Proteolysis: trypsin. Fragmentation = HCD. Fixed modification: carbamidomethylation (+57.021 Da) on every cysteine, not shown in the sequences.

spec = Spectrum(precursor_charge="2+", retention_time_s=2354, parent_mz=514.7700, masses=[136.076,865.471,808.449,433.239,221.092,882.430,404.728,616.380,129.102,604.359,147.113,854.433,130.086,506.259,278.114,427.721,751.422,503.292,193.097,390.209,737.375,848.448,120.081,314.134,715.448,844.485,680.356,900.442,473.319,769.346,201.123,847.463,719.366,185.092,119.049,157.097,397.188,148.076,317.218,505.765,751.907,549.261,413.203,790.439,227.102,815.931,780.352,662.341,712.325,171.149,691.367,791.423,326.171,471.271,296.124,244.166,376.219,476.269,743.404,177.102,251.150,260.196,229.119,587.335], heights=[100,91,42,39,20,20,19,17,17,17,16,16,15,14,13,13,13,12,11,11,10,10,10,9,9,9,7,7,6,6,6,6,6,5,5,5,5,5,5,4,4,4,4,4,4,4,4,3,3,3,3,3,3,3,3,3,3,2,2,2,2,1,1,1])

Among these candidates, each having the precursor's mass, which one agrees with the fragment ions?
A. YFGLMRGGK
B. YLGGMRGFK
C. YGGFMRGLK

YGGFMRGLK, option C.

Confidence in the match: 0.99
Peaks accounted for:
Imm-F	120.081
y1-H2O	129.102
y1-NH3	130.086
Imm-Y	136.076
y1	147.113
a2	193.097
b2	221.092
y2	260.196
b3	278.114
y3	317.218
y6 2+	376.219
y7 2+	404.728
y8 2+	433.239
y4	473.319
parent-H2O 2+	505.765
parent-NH3 2+	506.259
y5-NH3	587.335
y5	604.359
b6	712.325
y6	751.422
b7	769.346
y7-NH3	791.423
y7	808.449
y8-NH3	848.448
a8	854.433
y8	865.471
b8	882.430